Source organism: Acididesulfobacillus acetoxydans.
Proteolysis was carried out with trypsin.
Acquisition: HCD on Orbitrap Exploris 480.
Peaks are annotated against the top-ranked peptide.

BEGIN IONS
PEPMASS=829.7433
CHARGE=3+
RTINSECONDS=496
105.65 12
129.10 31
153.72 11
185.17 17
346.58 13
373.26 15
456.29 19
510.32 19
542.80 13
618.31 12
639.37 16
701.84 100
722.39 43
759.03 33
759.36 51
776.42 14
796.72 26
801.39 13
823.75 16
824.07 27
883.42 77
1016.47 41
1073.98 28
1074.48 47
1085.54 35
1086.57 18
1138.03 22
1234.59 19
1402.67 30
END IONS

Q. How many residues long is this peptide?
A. 21 residues long.

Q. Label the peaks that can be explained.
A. 185.17 (a2), 373.26 (y3), 456.29 (b4), 510.32 (y4), 618.31 (b11-H2O^2), 639.37 (y5), 701.84 (y12^2), 722.39 (b6), 759.03 (y19^3), 759.36 (y19^3 isotope), 776.42 (y6), 796.72 (y20^3), 823.75 (parent-H2O^3), 824.07 (parent-NH3^3), 883.42 (y15^2), 1016.47 (y17^2), 1073.98 (y18^2), 1074.48 (y18^2 isotope), 1085.54 (b9), 1138.03 (y19^2), 1234.59 (y10), 1402.67 (y12)

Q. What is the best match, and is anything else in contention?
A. VLKDHEPEHPAAEEEHEHVVR, probability 99%